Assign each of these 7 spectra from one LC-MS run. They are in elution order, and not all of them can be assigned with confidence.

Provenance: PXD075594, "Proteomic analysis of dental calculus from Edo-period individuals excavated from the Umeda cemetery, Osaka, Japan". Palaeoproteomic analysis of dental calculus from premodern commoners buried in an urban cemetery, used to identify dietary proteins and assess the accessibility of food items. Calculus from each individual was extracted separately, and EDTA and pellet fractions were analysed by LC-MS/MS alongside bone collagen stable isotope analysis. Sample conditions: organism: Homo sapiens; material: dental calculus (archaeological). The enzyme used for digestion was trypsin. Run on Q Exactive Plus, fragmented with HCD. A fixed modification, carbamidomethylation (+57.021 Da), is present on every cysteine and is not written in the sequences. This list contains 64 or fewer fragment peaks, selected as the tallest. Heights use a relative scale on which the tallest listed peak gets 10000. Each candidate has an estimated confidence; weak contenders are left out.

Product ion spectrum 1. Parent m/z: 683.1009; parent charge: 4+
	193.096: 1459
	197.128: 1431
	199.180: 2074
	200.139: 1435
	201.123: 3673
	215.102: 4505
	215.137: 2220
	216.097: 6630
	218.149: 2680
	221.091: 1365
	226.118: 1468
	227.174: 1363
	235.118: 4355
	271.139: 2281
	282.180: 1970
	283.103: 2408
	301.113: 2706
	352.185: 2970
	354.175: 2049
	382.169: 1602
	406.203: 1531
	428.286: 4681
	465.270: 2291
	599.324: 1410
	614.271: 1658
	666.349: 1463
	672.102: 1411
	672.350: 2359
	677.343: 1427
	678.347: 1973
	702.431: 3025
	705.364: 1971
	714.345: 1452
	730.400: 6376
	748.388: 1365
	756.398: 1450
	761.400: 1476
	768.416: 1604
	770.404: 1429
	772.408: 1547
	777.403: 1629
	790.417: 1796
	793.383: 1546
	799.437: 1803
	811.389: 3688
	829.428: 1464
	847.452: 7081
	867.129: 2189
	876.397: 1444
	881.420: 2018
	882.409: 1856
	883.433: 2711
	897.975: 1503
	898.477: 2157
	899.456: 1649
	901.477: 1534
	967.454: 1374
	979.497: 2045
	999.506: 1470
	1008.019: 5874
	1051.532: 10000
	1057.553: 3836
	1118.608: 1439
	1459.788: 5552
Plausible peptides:
1) DVEGNVVGYTPHPMIETSVSGRALAK selected as M+2 (90%)
Elemental formula: C118H191N33O39S
Observed mass: 2728.374 Da (M+2 peak)
Identified fragments:
	193.096: 1459 [n/a]
	197.128: 1431 [n/a]
	199.180: 2074 [n/a]
	200.139: 1435 [y2-18]
	201.123: 3673 [y2-17]
	215.102: 4505 [b2]
	215.137: 2220 [n/a]
	216.097: 6630 [n/a]
	218.149: 2680 [y2]
	221.091: 1365 [n/a]
	226.118: 1468 [n/a]
	227.174: 1363 [n/a]
	235.118: 4355 [n/a]
	271.139: 2281 [int(GNV)]
	282.180: 1970 [n/a]
	283.103: 2408 [int(EGN-18)]
	301.113: 2706 [int(EGN)]
	352.185: 2970 [n/a]
	354.175: 2049 [n/a]
	382.169: 1602 [n/a]
	406.203: 1531 [n/a]
	428.286: 4681 [n/a]
	465.270: 2291 [n/a]
	599.324: 1410 [n/a]
	614.271: 1658 [b6]
	666.349: 1463 [n/a]
	672.102: 1411 [n/a]
	672.350: 2359 [y19(3+)]
	677.343: 1427 [n/a]
	678.347: 1973 [precursor-17(4+)]
	702.431: 3025 [y7]
	705.364: 1971 [y20(3+)]
	714.345: 1452 [n/a]
	730.400: 6376 [y14(2+)]
	748.388: 1365 [n/a]
	756.398: 1450 [n/a]
	761.400: 1476 [n/a]
	768.416: 1604 [n/a]
	770.404: 1429 [n/a]
	772.408: 1547 [n/a]
	777.403: 1629 [n/a]
	790.417: 1796 [y15-17(2+)]
	793.383: 1546 [n/a]
	799.437: 1803 [n/a]
	811.389: 3688 [n/a]
	829.428: 1464 [n/a]
	847.452: 7081 [y16(2+)]
	867.129: 2189 [n/a]
	876.397: 1444 [n/a]
	881.420: 2018 [n/a]
	882.409: 1856 [n/a]
	883.433: 2711 [n/a]
	897.975: 1503 [y17(2+)]
	898.477: 2157 [y17(2+) iso1]
	899.456: 1649 [n/a]
	901.477: 1534 [n/a]
	967.454: 1374 [n/a]
	979.497: 2045 [y18(2+)]
	999.506: 1470 [y19-17(2+)]
	1008.019: 5874 [y19(2+)]
	1051.532: 10000 [n/a]
	1057.553: 3836 [y20(2+)]
	1118.608: 1439 [y11]
	1459.788: 5552 [y14]

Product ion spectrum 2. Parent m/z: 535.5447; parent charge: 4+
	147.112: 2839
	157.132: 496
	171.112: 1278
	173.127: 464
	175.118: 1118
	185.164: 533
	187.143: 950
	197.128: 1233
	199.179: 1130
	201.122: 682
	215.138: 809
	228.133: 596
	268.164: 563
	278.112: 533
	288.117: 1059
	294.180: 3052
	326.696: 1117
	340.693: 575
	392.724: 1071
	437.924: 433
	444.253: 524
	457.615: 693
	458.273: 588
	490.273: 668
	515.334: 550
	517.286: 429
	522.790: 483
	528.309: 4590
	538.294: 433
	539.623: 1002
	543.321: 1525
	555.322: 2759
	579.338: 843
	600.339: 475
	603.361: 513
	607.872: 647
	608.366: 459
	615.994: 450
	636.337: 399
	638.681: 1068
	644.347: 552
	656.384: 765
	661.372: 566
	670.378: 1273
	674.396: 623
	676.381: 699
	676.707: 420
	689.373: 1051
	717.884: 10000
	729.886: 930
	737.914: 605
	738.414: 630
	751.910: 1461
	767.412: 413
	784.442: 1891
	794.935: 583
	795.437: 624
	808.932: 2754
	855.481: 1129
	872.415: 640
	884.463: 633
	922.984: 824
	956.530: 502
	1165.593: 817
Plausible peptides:
1) SSRLVHGGLRYLYNLDFK selected as M+1 (90%)
Elemental formula: C98H152N28O26
Observed mass: 2138.150 Da (M+1 peak)
Identified fragments:
	147.112: 2839 [y1]
	157.132: 496 [n/a]
	171.112: 1278 [n/a]
	173.127: 464 [n/a]
	175.118: 1118 [n/a]
	185.164: 533 [n/a]
	187.143: 950 [n/a]
	197.128: 1233 [n/a]
	199.179: 1130 [n/a]
	201.122: 682 [n/a]
	215.138: 809 [n/a]
	228.133: 596 [int(GGL)]
	268.164: 563 [n/a]
	278.112: 533 [n/a]
	288.117: 1059 [n/a]
	294.180: 3052 [y2]
	326.696: 1117 [n/a]
	340.693: 575 [b6(2+)]
	392.724: 1071 [n/a]
	437.924: 433 [n/a]
	444.253: 524 [b4]
	457.615: 693 [n/a]
	458.273: 588 [n/a]
	490.273: 668 [int(GLRY)]
	515.334: 550 [n/a]
	517.286: 429 [n/a]
	522.790: 483 [n/a]
	528.309: 4590 [n/a]
	538.294: 433 [n/a]
	539.623: 1002 [b14(3+)]
	543.321: 1525 [b5]
	555.322: 2759 [n/a]
	579.338: 843 [n/a]
	600.339: 475 [n/a]
	603.361: 513 [n/a]
	607.872: 647 [n/a]
	608.366: 459 [n/a]
	615.994: 450 [n/a]
	636.337: 399 [y5]
	638.681: 1068 [n/a]
	644.347: 552 [n/a]
	656.384: 765 [n/a]
	661.372: 566 [b12-18(2+)]
	670.378: 1273 [b12(2+)]
	674.396: 623 [n/a]
	676.381: 699 [n/a]
	676.707: 420 [n/a]
	689.373: 1051 [n/a]
	717.884: 10000 [n/a]
	729.886: 930 [y12(2+)]
	737.914: 605 [n/a]
	738.414: 630 [n/a]
	751.910: 1461 [b13(2+)]
	767.412: 413 [n/a]
	784.442: 1891 [n/a]
	794.935: 583 [n/a]
	795.437: 624 [n/a]
	808.932: 2754 [b14(2+)]
	855.481: 1129 [n/a]
	872.415: 640 [n/a]
	884.463: 633 [n/a]
	922.984: 824 [b16(2+)]
	956.530: 502 [n/a]
	1165.593: 817 [n/a]

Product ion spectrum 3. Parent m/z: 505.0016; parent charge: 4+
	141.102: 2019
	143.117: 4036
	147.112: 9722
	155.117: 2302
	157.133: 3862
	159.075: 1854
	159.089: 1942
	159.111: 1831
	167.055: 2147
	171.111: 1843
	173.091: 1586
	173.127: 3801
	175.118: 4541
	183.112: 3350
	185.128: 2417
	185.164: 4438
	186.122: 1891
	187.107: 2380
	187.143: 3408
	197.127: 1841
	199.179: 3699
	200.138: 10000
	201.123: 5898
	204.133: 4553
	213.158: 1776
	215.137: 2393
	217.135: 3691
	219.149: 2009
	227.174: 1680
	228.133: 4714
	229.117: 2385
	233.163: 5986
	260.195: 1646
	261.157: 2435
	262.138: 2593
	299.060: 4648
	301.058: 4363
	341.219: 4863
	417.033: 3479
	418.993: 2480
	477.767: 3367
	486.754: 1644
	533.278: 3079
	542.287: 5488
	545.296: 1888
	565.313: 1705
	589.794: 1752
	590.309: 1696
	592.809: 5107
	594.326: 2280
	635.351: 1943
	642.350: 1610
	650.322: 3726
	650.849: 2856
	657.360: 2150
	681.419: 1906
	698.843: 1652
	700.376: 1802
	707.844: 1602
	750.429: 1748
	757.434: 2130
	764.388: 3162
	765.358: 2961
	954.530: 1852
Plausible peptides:
1) NLLFN(deam)DN(deam)TECLARLHGK (90%)
Elemental formula: C86H137N25O29S
Observed mass: 2015.977 Da
Identified fragments:
	141.102: 2019 [n/a]
	143.117: 4036 [n/a]
	147.112: 9722 [y1]
	155.117: 2302 [n/a]
	157.133: 3862 [n/a]
	159.075: 1854 [n/a]
	159.089: 1942 [n/a]
	159.111: 1831 [n/a]
	167.055: 2147 [n/a]
	171.111: 1843 [n/a]
	173.091: 1586 [n/a]
	173.127: 3801 [n/a]
	175.118: 4541 [n/a]
	183.112: 3350 [n/a]
	185.128: 2417 [n/a]
	185.164: 4438 [n/a]
	186.122: 1891 [y2-18]
	187.107: 2380 [y2-17]
	187.143: 3408 [n/a]
	197.127: 1841 [n/a]
	199.179: 3699 [n/a]
	200.138: 10000 [a2]
	201.123: 5898 [n/a]
	204.133: 4553 [y2]
	213.158: 1776 [n/a]
	215.137: 2393 [n/a]
	217.135: 3691 [n/a]
	219.149: 2009 [n/a]
	227.174: 1680 [n/a]
	228.133: 4714 [b2]
	229.117: 2385 [n/a]
	233.163: 5986 [n/a]
	260.195: 1646 [n/a]
	261.157: 2435 [n/a]
	262.138: 2593 [n/a]
	299.060: 4648 [n/a]
	301.058: 4363 [n/a]
	341.219: 4863 [b3]
	417.033: 3479 [n/a]
	418.993: 2480 [n/a]
	477.767: 3367 [y8(2+)]
	486.754: 1644 [n/a]
	533.278: 3079 [y9-18(2+)]
	542.287: 5488 [y9(2+)]
	545.296: 1888 [n/a]
	565.313: 1705 [n/a]
	589.794: 1752 [n/a]
	590.309: 1696 [n/a]
	592.809: 5107 [y10(2+)]
	594.326: 2280 [n/a]
	635.351: 1943 [n/a]
	642.350: 1610 [n/a]
	650.322: 3726 [y11(2+)]
	650.849: 2856 [n/a]
	657.360: 2150 [n/a]
	681.419: 1906 [y6]
	698.843: 1652 [y12-18(2+)]
	700.376: 1802 [n/a]
	707.844: 1602 [y12(2+)]
	750.429: 1748 [n/a]
	757.434: 2130 [n/a]
	764.388: 3162 [n/a]
	765.358: 2961 [y13(2+)]
	954.530: 1852 [y8]

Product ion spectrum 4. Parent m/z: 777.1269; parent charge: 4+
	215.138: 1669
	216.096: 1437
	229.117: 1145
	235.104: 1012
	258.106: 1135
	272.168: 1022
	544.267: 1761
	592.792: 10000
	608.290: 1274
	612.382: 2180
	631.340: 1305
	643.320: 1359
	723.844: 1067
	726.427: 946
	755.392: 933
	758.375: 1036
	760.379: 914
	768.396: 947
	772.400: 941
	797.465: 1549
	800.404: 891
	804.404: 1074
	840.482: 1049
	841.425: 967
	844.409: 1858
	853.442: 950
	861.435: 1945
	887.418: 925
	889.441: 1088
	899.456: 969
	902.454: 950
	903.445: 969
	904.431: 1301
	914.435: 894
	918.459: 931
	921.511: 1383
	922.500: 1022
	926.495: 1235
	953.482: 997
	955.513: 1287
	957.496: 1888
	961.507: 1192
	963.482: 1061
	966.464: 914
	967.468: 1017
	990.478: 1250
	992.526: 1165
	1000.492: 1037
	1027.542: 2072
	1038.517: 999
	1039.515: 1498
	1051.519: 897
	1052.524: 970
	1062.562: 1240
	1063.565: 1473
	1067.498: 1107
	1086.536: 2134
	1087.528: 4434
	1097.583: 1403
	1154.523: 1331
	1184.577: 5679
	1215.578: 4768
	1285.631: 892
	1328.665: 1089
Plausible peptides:
1) TNITREELEEIGQ(deam)AYATPPEGFTFHPR selected as M+1 (55%)
2) TNITREELEEIGQAYATPPEGFTFHPR selected as M+2 (30%)
Either deamidation, or the instrument picked a heavier isotope.
Observed mass: 3104.478 Da (M+1 peak)
Identified fragments, taking the likeliest candidate:
	215.138: 1669 [int(IT)]
	216.096: 1437 [b2]
	229.117: 1145 [n/a]
	235.104: 1012 [int(AY)]
	258.106: 1135 [int(GQ(deam)A)]
	272.168: 1022 [y2]
	544.267: 1761 [y9(2+)]
	592.792: 10000 [y10(2+)]
	608.290: 1274 [b10(2+)]
	612.382: 2180 [n/a]
	631.340: 1305 [n/a]
	643.320: 1359 [y11(2+)]
	723.844: 1067 [n/a]
	726.427: 946 [n/a]
	755.392: 933 [n/a]
	758.375: 1036 [n/a]
	760.379: 914 [y13(2+)]
	768.396: 947 [n/a]
	772.400: 941 [n/a]
	797.465: 1549 [n/a]
	800.404: 891 [n/a]
	804.404: 1074 [y6]
	840.482: 1049 [n/a]
	841.425: 967 [n/a]
	844.409: 1858 [b7]
	853.442: 950 [n/a]
	861.435: 1945 [y7]
	887.418: 925 [n/a]
	889.441: 1088 [n/a]
	899.456: 969 [n/a]
	902.454: 950 [n/a]
	903.445: 969 [n/a]
	904.431: 1301 [n/a]
	914.435: 894 [n/a]
	918.459: 931 [n/a]
	921.511: 1383 [n/a]
	922.500: 1022 [n/a]
	926.495: 1235 [n/a]
	953.482: 997 [n/a]
	955.513: 1287 [n/a]
	957.496: 1888 [b8]
	961.507: 1192 [n/a]
	963.482: 1061 [n/a]
	966.464: 914 [n/a]
	967.468: 1017 [n/a]
	990.478: 1250 [y8]
	992.526: 1165 [n/a]
	1000.492: 1037 [b18-18(2+)]
	1027.542: 2072 [n/a]
	1038.517: 999 [n/a]
	1039.515: 1498 [n/a]
	1051.519: 897 [n/a]
	1052.524: 970 [n/a]
	1062.562: 1240 [n/a]
	1063.565: 1473 [n/a]
	1067.498: 1107 [n/a]
	1086.536: 2134 [b9]
	1087.528: 4434 [y9]
	1097.583: 1403 [n/a]
	1154.523: 1331 [n/a]
	1184.577: 5679 [y10]
	1215.578: 4768 [b10]
	1285.631: 892 [y11]
	1328.665: 1089 [b11]

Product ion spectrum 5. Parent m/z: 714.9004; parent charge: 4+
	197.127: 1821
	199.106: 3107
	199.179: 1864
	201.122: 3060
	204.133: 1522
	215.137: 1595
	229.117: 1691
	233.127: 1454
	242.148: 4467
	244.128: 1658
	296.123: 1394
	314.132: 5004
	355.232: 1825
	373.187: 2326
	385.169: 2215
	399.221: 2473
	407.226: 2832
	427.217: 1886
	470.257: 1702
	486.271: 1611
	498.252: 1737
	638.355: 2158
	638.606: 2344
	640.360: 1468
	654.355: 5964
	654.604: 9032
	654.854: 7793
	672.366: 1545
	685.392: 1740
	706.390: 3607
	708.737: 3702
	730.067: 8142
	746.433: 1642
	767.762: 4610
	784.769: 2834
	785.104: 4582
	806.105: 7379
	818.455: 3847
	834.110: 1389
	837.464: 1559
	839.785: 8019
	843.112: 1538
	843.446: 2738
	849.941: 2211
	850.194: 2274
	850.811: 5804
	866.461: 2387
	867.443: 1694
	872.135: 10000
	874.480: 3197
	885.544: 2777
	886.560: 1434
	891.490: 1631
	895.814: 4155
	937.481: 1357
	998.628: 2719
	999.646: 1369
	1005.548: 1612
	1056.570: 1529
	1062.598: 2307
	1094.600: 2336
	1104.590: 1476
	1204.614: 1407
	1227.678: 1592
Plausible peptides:
1) AVAPTDIAQAVAGIRGLGIRGAGVSM(ox)PYK selected as M+1 (75%)
2) other (25%)
Observed mass: 2855.572 Da (M+1 peak)
Identified fragments:
	197.127: 1821 [n/a]
	199.106: 3107 [n/a]
	199.179: 1864 [n/a]
	201.122: 3060 [n/a]
	204.133: 1522 [n/a]
	215.137: 1595 [n/a]
	229.117: 1691 [n/a]
	233.127: 1454 [n/a]
	242.148: 4467 [b3]
	244.128: 1658 [int(GVS)]
	296.123: 1394 [int(PTD-18)]
	314.132: 5004 [int(PTD)]
	355.232: 1825 [n/a]
	373.187: 2326 [n/a]
	385.169: 2215 [int(APTD)]
	399.221: 2473 [n/a]
	407.226: 2832 [y3]
	427.217: 1886 [int(PTDI)]
	470.257: 1702 [n/a]
	486.271: 1611 [n/a]
	498.252: 1737 [int(PTDIA)]
	638.355: 2158 [n/a]
	638.606: 2344 [n/a]
	640.360: 1468 [n/a]
	654.355: 5964 [y26(4+)]
	654.604: 9032 [y26(4+) iso1]
	654.854: 7793 [y26(4+) iso2]
	672.366: 1545 [n/a]
	685.392: 1740 [n/a]
	706.390: 3607 [y21(3+)]
	708.737: 3702 [n/a]
	730.067: 8142 [y22(3+)]
	746.433: 1642 [n/a]
	767.762: 4610 [y23(3+)]
	784.769: 2834 [n/a]
	785.104: 4582 [n/a]
	806.105: 7379 [y24(3+)]
	818.455: 3847 [n/a]
	834.110: 1389 [n/a]
	837.464: 1559 [n/a]
	839.785: 8019 [y25(3+)]
	843.112: 1538 [n/a]
	843.446: 2738 [n/a]
	849.941: 2211 [n/a]
	850.194: 2274 [n/a]
	850.811: 5804 [n/a]
	866.461: 2387 [n/a]
	867.443: 1694 [b9]
	872.135: 10000 [y26(3+)]
	874.480: 3197 [y17(2+)]
	885.544: 2777 [n/a]
	886.560: 1434 [n/a]
	891.490: 1631 [n/a]
	895.814: 4155 [y27(3+)]
	937.481: 1357 [n/a]
	998.628: 2719 [n/a]
	999.646: 1369 [n/a]
	1005.548: 1612 [n/a]
	1056.570: 1529 [n/a]
	1062.598: 2307 [y22-64(2+)]
	1094.600: 2336 [y22(2+)]
	1104.590: 1476 [n/a]
	1204.614: 1407 [n/a]
	1227.678: 1592 [n/a]

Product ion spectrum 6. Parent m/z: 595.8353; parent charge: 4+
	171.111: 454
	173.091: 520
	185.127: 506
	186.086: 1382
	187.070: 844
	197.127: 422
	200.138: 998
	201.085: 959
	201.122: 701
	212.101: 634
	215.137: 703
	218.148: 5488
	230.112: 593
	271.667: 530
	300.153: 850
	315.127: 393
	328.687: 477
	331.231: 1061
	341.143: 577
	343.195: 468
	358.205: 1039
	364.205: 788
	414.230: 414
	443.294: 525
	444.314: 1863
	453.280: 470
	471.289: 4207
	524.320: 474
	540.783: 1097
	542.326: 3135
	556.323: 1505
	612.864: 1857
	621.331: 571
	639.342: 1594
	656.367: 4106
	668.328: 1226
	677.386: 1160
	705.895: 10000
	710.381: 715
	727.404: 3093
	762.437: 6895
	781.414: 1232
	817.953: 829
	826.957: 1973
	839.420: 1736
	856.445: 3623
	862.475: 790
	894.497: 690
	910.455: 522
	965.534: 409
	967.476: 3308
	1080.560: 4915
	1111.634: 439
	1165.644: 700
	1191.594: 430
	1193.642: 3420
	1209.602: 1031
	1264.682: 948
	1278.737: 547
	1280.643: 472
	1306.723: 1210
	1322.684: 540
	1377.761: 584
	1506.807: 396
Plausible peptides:
1) KSAALANAELGELPRDIADLIAK selected as M+1 (99%)
Elemental formula: C104H179N29O34
Observed mass: 2379.312 Da (M+1 peak)
Identified fragments:
	171.111: 454 [int(LG)]
	173.091: 520 [int(AE-28)]
	185.127: 506 [int(AL)]
	186.086: 1382 [int(AN)]
	187.070: 844 [int(GE)]
	197.127: 422 [n/a]
	200.138: 998 [y2-18]
	201.085: 959 [int(AE)]
	201.122: 701 [y2-17]
	212.101: 634 [int(SAA-18)]
	215.137: 703 [n/a]
	218.148: 5488 [y2]
	230.112: 593 [int(SAA)]
	271.667: 530 [b6(2+)]
	300.153: 850 [int(ELG)]
	315.127: 393 [int(NAE)]
	328.687: 477 [b7(2+)]
	331.231: 1061 [y3]
	341.143: 577 [n/a]
	343.195: 468 [int(SAAL)]
	358.205: 1039 [b4]
	364.205: 788 [b8(2+)]
	414.230: 414 [n/a]
	443.294: 525 [a5]
	444.314: 1863 [y4]
	453.280: 470 [b5-18]
	471.289: 4207 [b5]
	524.320: 474 [b6-18]
	540.783: 1097 [n/a]
	542.326: 3135 [b6]
	556.323: 1505 [y10(2+)]
	612.864: 1857 [y11(2+)]
	621.331: 571 [n/a]
	639.342: 1594 [b7-17]
	656.367: 4106 [b7]
	668.328: 1226 [int(PRDIAD)]
	677.386: 1160 [y12(2+)]
	705.895: 10000 [y13(2+)]
	710.381: 715 [b8-17]
	727.404: 3093 [b8]
	762.437: 6895 [y14(2+)]
	781.414: 1232 [n/a]
	817.953: 829 [y15-18(2+)]
	826.957: 1973 [y15(2+)]
	839.420: 1736 [b9-17]
	856.445: 3623 [b9]
	862.475: 790 [y16(2+)]
	894.497: 690 [n/a]
	910.455: 522 [n/a]
	965.534: 409 [n/a]
	967.476: 3308 [n/a]
	1080.560: 4915 [n/a]
	1111.634: 439 [y10]
	1165.644: 700 [n/a]
	1191.594: 430 [n/a]
	1193.642: 3420 [n/a]
	1209.602: 1031 [n/a]
	1264.682: 948 [n/a]
	1278.737: 547 [n/a]
	1280.643: 472 [n/a]
	1306.723: 1210 [n/a]
	1322.684: 540 [n/a]
	1377.761: 584 [n/a]
	1506.807: 396 [n/a]

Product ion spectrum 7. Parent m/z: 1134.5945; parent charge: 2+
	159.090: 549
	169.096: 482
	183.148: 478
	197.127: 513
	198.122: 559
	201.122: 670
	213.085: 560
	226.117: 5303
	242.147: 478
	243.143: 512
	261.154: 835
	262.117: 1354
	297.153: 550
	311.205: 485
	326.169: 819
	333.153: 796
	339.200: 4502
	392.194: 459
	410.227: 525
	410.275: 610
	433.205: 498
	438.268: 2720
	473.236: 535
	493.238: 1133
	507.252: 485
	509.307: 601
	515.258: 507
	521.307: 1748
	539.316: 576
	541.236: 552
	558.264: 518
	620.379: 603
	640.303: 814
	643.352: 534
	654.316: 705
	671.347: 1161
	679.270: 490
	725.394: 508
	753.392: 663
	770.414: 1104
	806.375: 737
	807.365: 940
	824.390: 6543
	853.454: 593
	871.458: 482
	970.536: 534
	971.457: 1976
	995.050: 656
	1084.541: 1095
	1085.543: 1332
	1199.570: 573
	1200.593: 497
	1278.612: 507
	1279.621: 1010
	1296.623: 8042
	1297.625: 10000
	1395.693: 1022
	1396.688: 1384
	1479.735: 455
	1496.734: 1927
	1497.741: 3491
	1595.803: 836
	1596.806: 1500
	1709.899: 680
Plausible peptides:
1) FNAPQLVTVPDIFPSFTMNK selected as M+2 (90%)
Elemental formula: C106H160N24O29S
Observed mass: 2267.174 Da (M+2 peak)
Identified fragments:
	159.090: 549 [n/a]
	169.096: 482 [int(AP)]
	183.148: 478 [n/a]
	197.127: 513 [int(VP)]
	198.122: 559 [int(PQ-28)]
	201.122: 670 [int(VT)]
	213.085: 560 [int(PD)]
	226.117: 5303 [int(PQ)]
	242.147: 478 [int(QL)]
	243.143: 512 [y2-18]
	261.154: 835 [y2]
	262.117: 1354 [b2]
	297.153: 550 [int(APQ)]
	311.205: 485 [n/a]
	326.169: 819 [int(PDI)]
	333.153: 796 [b3]
	339.200: 4502 [int(PQL)]
	392.194: 459 [y3]
	410.227: 525 [n/a]
	410.275: 610 [n/a]
	433.205: 498 [int(PSFT)]
	438.268: 2720 [int(PQLV)]
	473.236: 535 [int(PDIF)]
	493.238: 1133 [y4]
	507.252: 485 [n/a]
	509.307: 601 [n/a]
	515.258: 507 [n/a]
	521.307: 1748 [n/a]
	539.316: 576 [int(PQLVT)]
	541.236: 552 [b5-17]
	558.264: 518 [b5]
	620.379: 603 [n/a]
	640.303: 814 [y5]
	643.352: 534 [a6]
	654.316: 705 [b6-17]
	671.347: 1161 [b6]
	679.270: 490 [n/a]
	725.394: 508 [n/a]
	753.392: 663 [b7-17]
	770.414: 1104 [b7]
	806.375: 737 [y7-18]
	807.365: 940 [y7-17]
	824.390: 6543 [y7]
	853.454: 593 [b8-18]
	871.458: 482 [b8]
	970.536: 534 [b9]
	971.457: 1976 [y8]
	995.050: 656 [n/a]
	1084.541: 1095 [y9]
	1085.543: 1332 [y9 iso1]
	1199.570: 573 [y10]
	1200.593: 497 [n/a]
	1278.612: 507 [y11-18]
	1279.621: 1010 [y11-18 iso1]
	1296.623: 8042 [y11]
	1297.625: 10000 [y11 iso1]
	1395.693: 1022 [y12]
	1396.688: 1384 [y12 iso1]
	1479.735: 455 [n/a]
	1496.734: 1927 [y13]
	1497.741: 3491 [y13 iso1]
	1595.803: 836 [y14]
	1596.806: 1500 [y14 iso1]
	1709.899: 680 [n/a]